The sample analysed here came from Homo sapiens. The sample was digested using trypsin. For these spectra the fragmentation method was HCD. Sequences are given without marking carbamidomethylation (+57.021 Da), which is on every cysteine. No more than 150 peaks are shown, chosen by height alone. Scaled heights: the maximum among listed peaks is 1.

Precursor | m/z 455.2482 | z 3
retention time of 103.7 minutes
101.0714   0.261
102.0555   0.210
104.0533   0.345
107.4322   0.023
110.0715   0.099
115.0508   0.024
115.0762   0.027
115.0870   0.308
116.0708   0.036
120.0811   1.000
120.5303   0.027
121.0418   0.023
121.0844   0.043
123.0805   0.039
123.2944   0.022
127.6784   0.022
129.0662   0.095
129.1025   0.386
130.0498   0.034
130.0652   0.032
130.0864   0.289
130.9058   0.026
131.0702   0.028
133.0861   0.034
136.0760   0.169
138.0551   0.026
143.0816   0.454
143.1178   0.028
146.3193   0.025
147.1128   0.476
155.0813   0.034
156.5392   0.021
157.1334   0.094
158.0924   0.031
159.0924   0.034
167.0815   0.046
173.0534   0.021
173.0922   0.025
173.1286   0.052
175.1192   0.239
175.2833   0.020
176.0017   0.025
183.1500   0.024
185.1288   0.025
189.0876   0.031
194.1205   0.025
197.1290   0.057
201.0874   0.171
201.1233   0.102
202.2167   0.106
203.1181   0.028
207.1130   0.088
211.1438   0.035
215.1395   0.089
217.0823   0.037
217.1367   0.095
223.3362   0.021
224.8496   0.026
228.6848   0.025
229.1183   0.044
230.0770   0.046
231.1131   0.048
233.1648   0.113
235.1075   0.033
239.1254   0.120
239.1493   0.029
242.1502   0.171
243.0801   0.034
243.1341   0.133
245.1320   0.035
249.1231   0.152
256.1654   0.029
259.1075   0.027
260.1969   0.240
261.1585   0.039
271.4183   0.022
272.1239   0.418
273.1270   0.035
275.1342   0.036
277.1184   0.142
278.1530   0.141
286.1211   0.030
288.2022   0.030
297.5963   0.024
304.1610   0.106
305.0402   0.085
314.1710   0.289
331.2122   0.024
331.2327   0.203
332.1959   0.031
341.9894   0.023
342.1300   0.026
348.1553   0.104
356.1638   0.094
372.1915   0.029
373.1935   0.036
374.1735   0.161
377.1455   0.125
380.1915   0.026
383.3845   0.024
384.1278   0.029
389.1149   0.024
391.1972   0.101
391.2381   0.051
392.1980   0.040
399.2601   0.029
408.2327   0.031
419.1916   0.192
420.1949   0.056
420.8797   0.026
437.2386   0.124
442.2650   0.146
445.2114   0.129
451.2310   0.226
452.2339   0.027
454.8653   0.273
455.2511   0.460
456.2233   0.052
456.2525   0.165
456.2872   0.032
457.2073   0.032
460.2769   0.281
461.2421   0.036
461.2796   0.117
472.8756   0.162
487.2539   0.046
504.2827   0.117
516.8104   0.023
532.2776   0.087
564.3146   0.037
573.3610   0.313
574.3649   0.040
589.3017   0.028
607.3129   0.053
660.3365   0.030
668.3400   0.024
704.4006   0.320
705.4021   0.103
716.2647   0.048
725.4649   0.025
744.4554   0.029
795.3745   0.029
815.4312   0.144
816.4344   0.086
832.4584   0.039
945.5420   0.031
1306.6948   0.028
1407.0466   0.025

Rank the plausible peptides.
AAEFLQMLEAIK (prob. 0.99)

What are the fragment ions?
* 147.1128 = y1
* 260.1969 = y2
* 331.2327 = y3
* 460.2769 = y4
* 573.3610 = y5
* 704.4006 = y6
* 832.4584 = y7
* 945.5420 = y8
* 143.0816 = b2
* 272.1239 = b3
* 419.1916 = b4
* 532.2776 = b5
* 660.3365 = b6
* 129.1025 = y1-H2O
* 130.0864 = y1-NH3
* 442.2650 = y4-H2O
* 815.4312 = y7-NH3
* 115.0870 = a2
* 391.1972 = a4
* 504.2827 = a5
* 455.2511 = p^3
* 157.1334 = internal-AI-CO
* 173.0922 = internal-AE-CO
* 185.1288 = internal-AI
* 201.0874 = internal-AE
* 215.1395 = internal-LE-CO
* 217.1367 = internal-ML-CO
* 233.1648 = internal-FL-CO
* 242.1502 = internal-LQ
* 243.1341 = internal-LE
* 245.1320 = internal-ML
* 249.1231 = internal-EF-CO
* 259.1075 = internal-EF-H2O
* 261.1585 = internal-FL
* 277.1184 = internal-EF
* 314.1710 = internal-LEA
* 348.1553 = internal-AEF
* 356.1638 = internal-MLE-H2O
* 373.1935 = internal-LQM
* 374.1735 = internal-MLE
* 445.2114 = internal-MLEA
* 461.2421 = internal-AEFL
* 101.0714 = immonium Q
* 102.0555 = immonium E
* 104.0533 = immonium M
* 120.0811 = immonium F
* 121.0844 = immonium F M+1
* 273.1270 = b3 M+1
* 392.1980 = a4 M+1
* 420.1949 = b4 M+1
* 461.2796 = y4 M+1
* 574.3649 = y5 M+1
* 705.4021 = y6 M+1
* 816.4344 = y7-NH3 M+1

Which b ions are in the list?
b2, b3, b4, b5 and b6.

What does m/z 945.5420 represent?
That peak, m/z 945.5420, is y8: the last 8 residues (LQMLEAIK), charge 1+.

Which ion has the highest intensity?
m/z 120.0811 represents immonium F, namely the immonium ion of phenylalanine.

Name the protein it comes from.
Zinc finger protein 131 (ZNF131, P52739), residues 108 to 119.